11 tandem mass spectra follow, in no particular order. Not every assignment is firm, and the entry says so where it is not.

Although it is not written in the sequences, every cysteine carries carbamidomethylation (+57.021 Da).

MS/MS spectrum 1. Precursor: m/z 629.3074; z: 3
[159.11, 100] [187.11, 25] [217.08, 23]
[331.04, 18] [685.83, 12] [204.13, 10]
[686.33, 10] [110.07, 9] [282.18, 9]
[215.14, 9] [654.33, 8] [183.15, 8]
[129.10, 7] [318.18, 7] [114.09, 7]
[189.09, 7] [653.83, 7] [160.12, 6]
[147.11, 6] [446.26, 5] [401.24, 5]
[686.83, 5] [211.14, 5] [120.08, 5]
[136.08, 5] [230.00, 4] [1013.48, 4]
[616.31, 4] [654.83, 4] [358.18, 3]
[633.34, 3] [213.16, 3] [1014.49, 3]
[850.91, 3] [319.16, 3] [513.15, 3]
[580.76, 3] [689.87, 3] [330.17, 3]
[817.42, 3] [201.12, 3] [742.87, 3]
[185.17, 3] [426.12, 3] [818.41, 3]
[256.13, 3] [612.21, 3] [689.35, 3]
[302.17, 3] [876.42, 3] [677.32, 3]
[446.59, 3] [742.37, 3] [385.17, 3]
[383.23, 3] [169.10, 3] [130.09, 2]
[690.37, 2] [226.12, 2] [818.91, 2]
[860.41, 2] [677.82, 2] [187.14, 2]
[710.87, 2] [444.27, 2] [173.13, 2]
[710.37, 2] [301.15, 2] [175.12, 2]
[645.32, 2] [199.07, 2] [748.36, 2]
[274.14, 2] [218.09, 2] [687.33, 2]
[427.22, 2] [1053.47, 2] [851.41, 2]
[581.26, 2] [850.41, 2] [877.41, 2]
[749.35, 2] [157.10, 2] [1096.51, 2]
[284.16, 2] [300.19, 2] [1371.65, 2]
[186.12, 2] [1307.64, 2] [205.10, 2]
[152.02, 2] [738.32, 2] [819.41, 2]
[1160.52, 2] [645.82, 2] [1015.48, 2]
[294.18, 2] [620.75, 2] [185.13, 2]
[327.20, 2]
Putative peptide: unidentified

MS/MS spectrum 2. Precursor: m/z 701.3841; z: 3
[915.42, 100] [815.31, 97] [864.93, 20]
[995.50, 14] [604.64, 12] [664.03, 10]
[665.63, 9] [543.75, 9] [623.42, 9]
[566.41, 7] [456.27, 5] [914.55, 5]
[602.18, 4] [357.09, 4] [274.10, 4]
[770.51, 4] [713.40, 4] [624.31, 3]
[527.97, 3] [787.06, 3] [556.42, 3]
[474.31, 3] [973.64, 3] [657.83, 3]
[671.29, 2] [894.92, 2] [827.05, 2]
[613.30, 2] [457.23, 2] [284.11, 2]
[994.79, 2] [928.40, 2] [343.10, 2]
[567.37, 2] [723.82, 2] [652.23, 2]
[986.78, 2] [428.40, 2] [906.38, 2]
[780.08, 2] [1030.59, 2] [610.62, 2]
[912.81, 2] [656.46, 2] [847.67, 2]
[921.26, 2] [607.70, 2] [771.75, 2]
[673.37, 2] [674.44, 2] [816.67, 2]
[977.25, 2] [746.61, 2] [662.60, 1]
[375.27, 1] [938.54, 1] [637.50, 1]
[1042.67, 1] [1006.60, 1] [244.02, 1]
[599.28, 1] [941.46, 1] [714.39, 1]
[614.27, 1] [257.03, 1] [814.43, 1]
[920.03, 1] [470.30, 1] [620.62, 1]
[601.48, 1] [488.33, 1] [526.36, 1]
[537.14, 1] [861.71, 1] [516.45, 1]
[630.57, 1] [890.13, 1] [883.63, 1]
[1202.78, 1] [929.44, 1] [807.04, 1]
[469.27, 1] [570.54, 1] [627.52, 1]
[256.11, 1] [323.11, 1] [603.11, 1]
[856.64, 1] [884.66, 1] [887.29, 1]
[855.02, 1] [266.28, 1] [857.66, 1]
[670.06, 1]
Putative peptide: unidentified

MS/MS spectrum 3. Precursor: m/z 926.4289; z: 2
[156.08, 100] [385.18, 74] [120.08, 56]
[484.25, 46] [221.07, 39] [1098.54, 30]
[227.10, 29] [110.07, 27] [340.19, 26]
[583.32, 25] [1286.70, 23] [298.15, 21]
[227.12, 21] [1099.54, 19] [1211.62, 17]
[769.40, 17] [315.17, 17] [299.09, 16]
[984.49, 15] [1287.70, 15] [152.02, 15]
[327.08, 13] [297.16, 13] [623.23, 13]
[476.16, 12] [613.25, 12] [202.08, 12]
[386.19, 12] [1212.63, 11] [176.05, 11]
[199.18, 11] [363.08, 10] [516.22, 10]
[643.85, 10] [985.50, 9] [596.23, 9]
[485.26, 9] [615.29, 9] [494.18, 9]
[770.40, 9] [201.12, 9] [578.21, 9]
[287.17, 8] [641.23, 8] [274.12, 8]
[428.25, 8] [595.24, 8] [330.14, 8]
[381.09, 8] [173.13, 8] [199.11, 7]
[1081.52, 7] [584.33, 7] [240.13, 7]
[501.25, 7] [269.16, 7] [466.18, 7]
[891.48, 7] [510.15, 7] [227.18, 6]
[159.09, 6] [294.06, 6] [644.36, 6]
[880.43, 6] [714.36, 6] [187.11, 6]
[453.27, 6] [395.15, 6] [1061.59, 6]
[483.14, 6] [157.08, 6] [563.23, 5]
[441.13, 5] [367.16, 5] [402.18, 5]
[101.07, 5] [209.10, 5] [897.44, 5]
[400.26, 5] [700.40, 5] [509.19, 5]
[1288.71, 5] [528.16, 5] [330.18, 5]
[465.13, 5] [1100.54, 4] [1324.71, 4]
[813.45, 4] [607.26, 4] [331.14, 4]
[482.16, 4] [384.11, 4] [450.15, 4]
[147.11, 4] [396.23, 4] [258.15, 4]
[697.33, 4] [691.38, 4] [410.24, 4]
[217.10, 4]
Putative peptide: unknown

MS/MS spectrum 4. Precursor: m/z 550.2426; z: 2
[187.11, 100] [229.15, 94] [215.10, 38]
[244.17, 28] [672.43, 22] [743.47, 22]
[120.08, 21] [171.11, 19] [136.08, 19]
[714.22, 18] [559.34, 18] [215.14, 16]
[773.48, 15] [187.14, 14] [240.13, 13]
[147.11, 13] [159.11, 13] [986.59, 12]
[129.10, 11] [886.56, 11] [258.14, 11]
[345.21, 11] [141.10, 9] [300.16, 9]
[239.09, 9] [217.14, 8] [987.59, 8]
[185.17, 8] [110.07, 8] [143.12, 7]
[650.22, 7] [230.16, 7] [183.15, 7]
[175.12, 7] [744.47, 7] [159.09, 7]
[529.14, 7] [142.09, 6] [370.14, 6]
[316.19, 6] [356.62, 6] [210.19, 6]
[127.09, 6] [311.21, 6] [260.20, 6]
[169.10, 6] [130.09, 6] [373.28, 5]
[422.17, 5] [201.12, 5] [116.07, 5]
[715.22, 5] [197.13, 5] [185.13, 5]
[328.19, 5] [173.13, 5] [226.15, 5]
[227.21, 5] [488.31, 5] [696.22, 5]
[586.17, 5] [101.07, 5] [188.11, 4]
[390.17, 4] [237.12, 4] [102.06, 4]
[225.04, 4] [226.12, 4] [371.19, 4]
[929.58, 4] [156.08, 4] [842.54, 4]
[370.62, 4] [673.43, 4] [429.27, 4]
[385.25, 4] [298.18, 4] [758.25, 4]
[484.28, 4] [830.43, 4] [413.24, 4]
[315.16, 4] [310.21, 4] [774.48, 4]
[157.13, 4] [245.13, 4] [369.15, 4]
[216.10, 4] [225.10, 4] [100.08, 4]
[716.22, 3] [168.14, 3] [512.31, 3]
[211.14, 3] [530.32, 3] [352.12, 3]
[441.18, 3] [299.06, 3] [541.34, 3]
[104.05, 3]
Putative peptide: unassigned

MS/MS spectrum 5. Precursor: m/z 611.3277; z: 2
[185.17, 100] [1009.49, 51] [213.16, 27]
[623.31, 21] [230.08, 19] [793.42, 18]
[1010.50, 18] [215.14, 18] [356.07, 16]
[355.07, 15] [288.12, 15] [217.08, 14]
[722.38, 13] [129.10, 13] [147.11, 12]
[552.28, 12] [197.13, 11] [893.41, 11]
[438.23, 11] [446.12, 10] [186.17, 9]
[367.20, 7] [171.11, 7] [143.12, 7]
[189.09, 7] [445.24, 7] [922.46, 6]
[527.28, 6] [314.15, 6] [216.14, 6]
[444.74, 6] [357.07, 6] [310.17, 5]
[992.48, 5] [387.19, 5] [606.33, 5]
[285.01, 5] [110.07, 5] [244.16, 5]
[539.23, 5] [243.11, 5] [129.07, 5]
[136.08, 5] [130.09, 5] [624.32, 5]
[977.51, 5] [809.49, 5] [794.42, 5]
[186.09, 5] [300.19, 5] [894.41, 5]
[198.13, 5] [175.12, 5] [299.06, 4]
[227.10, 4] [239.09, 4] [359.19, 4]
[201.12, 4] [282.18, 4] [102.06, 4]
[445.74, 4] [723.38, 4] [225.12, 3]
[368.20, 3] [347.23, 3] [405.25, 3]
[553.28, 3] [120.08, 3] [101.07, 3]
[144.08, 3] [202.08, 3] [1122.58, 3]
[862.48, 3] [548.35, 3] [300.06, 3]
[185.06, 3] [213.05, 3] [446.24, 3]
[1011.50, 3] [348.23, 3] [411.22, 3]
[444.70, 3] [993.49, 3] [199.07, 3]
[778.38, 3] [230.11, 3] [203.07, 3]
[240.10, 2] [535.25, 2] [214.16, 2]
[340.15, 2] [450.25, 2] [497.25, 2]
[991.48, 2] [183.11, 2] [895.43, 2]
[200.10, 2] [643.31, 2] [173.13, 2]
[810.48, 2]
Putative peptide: LPSISVAS(ph)PLR selected as M+2
Confidence in the match: confident, 99%
Molecular formula: C51H91N14O18P
Cleavages seen: 8 of 10
Order taken from the database: L1-P2, S8-P9
Identified fragments:
175.12: y1
183.11: a2
288.12: y2
411.22: b4
535.25: y4-NH3
552.28: y4
553.28: y4 13C
606.33: y5-NH3
623.31: y5
722.38: y6
723.38: y6 13C
809.49: y7
810.48: y7 13C
922.46: y8
991.48: y9-H2O
992.48: y9-NH3
993.49: y9-NH3 13C
1009.49: y9
1010.50: y9 13C

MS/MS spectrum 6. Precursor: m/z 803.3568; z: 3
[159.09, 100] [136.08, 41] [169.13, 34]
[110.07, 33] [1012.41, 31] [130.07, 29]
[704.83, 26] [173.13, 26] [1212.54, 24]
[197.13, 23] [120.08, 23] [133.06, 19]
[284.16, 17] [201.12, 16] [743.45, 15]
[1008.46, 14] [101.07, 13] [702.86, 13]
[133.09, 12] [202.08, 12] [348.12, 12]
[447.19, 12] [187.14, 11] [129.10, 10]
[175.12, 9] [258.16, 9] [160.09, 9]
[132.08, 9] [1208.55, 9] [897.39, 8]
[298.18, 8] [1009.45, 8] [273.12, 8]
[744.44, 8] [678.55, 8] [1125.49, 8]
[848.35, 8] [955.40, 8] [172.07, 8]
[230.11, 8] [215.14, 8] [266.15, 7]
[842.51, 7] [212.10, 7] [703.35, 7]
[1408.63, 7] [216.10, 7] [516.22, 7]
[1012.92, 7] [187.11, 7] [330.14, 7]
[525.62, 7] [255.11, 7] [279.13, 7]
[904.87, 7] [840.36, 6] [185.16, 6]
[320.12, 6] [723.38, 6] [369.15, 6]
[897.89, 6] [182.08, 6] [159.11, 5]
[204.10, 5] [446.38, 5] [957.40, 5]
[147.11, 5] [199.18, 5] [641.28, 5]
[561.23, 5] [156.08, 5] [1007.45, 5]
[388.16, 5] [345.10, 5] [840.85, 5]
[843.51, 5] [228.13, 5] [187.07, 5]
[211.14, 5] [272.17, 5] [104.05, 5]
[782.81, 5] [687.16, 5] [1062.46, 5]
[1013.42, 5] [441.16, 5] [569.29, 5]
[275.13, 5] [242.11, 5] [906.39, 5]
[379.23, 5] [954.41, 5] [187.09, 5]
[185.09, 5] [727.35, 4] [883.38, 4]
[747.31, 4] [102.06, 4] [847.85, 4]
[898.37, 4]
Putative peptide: not identified

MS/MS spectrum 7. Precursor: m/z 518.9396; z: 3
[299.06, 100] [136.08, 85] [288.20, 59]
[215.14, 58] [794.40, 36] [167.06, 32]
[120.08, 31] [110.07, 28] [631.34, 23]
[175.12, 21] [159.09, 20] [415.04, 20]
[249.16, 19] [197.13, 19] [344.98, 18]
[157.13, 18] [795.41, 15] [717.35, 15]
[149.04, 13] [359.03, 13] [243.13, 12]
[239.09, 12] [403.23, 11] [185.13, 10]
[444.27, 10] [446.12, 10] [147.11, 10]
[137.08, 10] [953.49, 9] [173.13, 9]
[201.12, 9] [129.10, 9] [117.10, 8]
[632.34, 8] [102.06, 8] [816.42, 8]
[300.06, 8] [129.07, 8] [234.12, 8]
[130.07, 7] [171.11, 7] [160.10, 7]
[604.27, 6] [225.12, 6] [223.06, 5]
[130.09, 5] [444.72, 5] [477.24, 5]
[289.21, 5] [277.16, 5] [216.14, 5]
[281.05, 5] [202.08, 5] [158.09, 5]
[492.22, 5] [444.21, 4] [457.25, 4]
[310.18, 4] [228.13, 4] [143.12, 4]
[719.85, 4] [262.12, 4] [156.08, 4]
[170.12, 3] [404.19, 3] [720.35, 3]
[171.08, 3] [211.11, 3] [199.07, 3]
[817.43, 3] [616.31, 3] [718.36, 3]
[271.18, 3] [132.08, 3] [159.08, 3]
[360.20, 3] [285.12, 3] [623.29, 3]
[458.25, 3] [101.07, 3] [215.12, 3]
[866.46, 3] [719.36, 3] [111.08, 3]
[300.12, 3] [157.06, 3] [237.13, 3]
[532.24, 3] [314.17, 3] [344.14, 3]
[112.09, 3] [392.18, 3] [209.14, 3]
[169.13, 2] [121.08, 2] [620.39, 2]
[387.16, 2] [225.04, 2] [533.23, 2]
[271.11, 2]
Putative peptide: unassigned

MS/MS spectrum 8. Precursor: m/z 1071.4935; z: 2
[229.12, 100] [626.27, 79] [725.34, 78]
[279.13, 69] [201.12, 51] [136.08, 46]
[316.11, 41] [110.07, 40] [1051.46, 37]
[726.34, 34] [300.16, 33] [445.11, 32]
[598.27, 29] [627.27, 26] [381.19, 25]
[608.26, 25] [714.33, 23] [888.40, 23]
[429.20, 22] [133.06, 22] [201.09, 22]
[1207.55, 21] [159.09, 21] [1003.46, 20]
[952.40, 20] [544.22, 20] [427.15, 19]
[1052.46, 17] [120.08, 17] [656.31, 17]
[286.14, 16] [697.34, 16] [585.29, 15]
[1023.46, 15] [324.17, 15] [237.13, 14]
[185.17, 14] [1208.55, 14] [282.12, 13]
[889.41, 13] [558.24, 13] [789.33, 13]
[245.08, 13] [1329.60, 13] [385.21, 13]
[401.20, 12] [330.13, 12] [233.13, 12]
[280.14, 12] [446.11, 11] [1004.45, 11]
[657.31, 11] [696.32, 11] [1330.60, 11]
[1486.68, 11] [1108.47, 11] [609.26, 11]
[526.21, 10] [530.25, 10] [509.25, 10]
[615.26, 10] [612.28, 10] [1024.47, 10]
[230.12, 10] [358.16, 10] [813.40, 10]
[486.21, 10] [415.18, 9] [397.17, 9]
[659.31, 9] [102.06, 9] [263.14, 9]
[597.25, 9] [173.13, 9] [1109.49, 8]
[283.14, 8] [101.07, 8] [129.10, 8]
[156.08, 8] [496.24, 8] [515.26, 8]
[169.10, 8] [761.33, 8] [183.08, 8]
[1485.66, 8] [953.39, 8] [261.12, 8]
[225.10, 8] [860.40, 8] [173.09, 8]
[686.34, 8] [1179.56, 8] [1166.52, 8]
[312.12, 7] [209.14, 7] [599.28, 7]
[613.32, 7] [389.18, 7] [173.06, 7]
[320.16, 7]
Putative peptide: not identified

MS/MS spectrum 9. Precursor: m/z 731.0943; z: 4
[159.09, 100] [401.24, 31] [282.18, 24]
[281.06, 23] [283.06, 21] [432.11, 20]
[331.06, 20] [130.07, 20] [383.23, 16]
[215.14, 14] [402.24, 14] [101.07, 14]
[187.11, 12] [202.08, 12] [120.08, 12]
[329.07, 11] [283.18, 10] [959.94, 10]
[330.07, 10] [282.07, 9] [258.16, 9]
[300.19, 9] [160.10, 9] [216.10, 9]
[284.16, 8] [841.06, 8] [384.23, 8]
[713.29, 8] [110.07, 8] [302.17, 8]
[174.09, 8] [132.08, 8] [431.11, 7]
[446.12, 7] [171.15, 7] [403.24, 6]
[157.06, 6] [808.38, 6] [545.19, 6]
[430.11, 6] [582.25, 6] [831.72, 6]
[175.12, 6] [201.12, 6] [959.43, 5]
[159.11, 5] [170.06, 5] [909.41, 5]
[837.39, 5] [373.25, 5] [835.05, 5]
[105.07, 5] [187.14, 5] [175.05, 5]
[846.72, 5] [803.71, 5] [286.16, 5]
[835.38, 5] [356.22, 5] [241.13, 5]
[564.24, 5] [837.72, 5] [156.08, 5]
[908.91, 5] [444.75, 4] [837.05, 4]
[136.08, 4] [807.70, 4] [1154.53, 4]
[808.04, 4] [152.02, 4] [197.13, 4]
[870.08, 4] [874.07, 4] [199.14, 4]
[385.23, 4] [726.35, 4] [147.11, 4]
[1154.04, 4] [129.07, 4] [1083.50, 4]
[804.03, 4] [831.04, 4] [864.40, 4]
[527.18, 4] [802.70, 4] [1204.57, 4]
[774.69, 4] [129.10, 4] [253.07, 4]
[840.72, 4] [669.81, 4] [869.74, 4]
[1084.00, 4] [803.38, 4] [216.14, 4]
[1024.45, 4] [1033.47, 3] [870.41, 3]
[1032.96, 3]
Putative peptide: unidentified

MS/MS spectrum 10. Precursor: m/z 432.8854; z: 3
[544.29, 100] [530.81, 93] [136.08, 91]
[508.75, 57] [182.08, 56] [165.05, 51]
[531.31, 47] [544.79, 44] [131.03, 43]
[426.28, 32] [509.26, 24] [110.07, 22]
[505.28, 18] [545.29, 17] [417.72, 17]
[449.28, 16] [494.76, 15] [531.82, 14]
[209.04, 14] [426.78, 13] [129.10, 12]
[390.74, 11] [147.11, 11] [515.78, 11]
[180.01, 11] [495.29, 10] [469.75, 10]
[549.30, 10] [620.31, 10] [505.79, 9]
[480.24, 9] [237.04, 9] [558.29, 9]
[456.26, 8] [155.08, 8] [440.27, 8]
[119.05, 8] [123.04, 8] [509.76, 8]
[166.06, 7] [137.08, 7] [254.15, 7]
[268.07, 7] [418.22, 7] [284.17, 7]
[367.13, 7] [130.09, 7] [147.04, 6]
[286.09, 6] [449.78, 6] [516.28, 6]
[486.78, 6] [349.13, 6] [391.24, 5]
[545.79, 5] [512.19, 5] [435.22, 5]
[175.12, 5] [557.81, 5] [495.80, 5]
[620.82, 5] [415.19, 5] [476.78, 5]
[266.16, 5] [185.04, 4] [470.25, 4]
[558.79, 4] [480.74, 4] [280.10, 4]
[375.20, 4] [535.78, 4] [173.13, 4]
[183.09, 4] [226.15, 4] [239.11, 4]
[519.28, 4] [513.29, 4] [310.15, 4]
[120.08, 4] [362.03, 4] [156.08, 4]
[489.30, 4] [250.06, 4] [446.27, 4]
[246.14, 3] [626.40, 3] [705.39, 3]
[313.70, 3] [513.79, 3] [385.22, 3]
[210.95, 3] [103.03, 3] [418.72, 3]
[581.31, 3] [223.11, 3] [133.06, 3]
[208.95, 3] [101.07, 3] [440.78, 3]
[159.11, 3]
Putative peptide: no peptide assigned

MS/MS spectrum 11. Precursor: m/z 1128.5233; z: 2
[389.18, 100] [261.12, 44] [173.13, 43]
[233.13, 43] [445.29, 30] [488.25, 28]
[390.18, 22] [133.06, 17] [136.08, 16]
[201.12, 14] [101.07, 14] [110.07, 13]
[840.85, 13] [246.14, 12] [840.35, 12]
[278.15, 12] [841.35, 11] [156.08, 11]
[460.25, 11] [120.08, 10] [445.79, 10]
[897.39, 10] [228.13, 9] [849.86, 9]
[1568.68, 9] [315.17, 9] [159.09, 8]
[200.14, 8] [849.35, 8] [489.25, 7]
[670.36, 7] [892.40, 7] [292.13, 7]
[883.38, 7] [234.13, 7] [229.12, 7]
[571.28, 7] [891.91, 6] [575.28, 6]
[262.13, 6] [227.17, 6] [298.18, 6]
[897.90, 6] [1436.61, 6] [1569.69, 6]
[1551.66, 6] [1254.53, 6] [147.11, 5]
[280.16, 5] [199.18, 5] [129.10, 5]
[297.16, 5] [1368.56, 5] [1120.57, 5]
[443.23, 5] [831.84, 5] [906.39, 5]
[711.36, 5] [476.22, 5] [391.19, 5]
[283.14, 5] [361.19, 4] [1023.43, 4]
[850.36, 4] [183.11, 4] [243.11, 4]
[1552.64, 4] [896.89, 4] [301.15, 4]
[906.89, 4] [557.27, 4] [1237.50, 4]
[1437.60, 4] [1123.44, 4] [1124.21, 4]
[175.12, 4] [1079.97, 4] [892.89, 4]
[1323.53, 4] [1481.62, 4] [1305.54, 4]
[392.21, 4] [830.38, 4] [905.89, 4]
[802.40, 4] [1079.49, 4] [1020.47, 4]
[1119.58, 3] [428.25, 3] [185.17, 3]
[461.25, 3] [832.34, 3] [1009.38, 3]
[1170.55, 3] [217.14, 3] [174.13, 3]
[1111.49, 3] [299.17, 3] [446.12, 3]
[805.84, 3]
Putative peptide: no confident match

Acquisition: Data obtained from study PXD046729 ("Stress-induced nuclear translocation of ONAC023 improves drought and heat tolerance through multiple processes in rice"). The analysed material came from Oryza sativa. The study asks how the rice NAC transcription factor ONAC023 is moved into the nucleus under drought and heat stress. Anti-FLAG immunoprecipitation followed by mass spectrometry was done on seedlings of a line overexpressing FLAG-tagged ONAC023 and on wild-type seedlings, after drought or heat stress, in two repeats, to find interacting proteins. Instrument: LTQ Orbitrap Velos. Fragment tolerance: 0.5 m/z.